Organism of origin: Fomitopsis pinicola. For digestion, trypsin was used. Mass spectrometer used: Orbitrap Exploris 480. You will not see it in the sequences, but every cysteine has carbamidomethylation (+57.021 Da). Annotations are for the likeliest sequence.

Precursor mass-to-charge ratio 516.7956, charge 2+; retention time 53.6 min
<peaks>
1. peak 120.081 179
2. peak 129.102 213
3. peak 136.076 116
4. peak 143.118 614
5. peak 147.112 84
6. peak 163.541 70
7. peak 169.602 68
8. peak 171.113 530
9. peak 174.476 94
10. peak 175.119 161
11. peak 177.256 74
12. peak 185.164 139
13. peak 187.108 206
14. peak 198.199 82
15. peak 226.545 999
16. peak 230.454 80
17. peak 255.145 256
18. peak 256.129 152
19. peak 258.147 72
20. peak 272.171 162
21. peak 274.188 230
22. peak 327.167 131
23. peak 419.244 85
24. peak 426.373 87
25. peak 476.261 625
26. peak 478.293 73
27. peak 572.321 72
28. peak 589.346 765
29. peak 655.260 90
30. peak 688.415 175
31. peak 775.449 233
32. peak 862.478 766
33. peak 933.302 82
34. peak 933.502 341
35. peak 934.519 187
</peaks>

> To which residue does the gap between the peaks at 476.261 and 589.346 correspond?
The difference is 113.085, which corresponds to leucine or isoleucine (L/I), residue mass 113.084.

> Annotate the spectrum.
120.081 immonium F | 143.118 a2 | 171.113 b2 | 175.119 y1 | 187.108 internal SV | 255.145 y2-NH3 | 258.147 b3 | 272.171 y2 | 327.167 b4-H2O | 419.244 y3 | 476.261 y4 | 572.321 y5-NH3 | 589.346 y5 | 688.415 y6 | 775.449 y7 | 862.478 y8

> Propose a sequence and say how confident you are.
  VASSVLGFPR	very strong

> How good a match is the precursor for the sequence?
A theoretical m/z of 516.7955 puts the error at +0.3 ppm.

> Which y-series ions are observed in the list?
y1, y2, y3, y4, y5, y6, y7 and y8.